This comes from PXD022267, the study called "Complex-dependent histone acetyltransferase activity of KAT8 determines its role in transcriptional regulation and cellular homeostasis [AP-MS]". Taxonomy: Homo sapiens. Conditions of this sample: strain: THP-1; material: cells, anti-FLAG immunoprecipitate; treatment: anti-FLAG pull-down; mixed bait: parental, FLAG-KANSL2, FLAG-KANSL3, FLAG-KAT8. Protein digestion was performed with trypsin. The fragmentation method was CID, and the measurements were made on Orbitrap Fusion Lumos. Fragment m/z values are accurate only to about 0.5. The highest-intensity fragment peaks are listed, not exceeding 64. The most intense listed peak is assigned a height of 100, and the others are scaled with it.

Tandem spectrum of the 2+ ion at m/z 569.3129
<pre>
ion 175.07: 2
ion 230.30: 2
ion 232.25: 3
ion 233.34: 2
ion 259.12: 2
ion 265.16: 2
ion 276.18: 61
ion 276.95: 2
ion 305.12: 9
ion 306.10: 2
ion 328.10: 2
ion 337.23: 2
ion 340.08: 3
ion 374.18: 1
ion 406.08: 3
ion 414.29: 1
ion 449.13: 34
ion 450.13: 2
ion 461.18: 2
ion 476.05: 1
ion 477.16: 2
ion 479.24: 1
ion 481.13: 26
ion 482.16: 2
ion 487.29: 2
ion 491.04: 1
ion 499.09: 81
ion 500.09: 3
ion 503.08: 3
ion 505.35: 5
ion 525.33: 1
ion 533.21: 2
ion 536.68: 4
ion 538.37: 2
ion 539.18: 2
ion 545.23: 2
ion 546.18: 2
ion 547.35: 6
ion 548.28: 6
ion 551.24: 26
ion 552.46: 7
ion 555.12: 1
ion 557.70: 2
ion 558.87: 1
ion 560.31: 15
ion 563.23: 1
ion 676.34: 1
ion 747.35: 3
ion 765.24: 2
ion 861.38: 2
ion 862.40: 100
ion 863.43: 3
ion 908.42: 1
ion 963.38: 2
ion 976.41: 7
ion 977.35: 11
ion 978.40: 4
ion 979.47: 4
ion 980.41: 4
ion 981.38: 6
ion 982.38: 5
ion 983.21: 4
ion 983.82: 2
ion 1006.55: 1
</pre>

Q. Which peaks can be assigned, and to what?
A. y2 +TR = 276.18; b1 +[TMTpro]-T = 406.08; b2 +V = 505.35; b4 +NQ = 747.35; b5 +D = 862.40; b6 +T = 963.38; y2-NH3 = 259.12; precursor-H2O++ = 560.31; b5 isotope = 863.43

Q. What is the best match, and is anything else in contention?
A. [TMTpro]-TVNQDTR - 95%

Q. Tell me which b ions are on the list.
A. b1, b2, b4, b5 and b6.

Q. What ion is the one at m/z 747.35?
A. That peak, m/z 747.35, is b4: the first 4 residues (TVNQ), charge 1+.

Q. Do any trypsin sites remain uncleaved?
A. There are none.

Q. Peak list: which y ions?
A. y2.